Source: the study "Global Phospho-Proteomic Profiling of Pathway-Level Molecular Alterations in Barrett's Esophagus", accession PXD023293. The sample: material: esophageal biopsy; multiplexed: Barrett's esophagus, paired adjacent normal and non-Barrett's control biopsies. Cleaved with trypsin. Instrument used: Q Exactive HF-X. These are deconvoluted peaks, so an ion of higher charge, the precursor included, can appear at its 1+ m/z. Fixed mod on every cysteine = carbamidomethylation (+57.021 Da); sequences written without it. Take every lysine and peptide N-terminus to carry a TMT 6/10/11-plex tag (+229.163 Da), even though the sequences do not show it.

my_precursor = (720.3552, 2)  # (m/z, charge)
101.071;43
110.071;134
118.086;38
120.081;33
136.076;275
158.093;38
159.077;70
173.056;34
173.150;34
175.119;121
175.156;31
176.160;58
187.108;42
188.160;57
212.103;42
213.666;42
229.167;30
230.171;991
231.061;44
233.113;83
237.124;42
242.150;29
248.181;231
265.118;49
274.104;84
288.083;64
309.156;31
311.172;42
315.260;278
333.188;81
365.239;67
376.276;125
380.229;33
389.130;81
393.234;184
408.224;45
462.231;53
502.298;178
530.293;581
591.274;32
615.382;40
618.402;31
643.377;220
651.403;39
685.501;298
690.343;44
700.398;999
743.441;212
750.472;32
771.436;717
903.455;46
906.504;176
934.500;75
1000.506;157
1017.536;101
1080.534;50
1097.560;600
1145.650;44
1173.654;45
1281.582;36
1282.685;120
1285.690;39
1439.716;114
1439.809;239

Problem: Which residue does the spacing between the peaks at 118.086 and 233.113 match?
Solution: The separation is 115.027, consistent with aspartate (D) at residue mass 115.027.

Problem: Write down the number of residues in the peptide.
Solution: 11 residues in total.

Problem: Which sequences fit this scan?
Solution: YHLGAYTGDDV
Probability: 0.99

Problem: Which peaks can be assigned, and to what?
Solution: [(110.071, "imm H"), (118.086, "y1"), (136.076, "imm Y"), (159.077, "int. TG"), (173.056, "int. GD"), (230.171, "tag ion"), (231.061, "int. DD"), (233.113, "y2"), (237.124, "int. YT-28"), (242.150, "int. LGA"), (265.118, "int. YT"), (274.104, "int. TGD"), (288.083, "int. GDD"), (365.239, "a1"), (389.130, "int. TGDD"), (393.234, "b1"), (502.298, "a2"), (530.293, "b2"), (615.382, "a3"), (643.377, "b3"), (700.398, "b4"), (743.441, "a5"), (771.436, "b5"), (906.504, "a6"), (934.500, "b6"), (1017.536, "b7-18")]

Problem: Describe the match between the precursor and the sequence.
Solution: The m/z calculates to 720.3539, so the error is +1.9 ppm.

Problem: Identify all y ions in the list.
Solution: y1 and y2.

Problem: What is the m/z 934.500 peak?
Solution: m/z 934.500 is identified as b6, representing the first 6 residues (YHLGAY), charge 1+.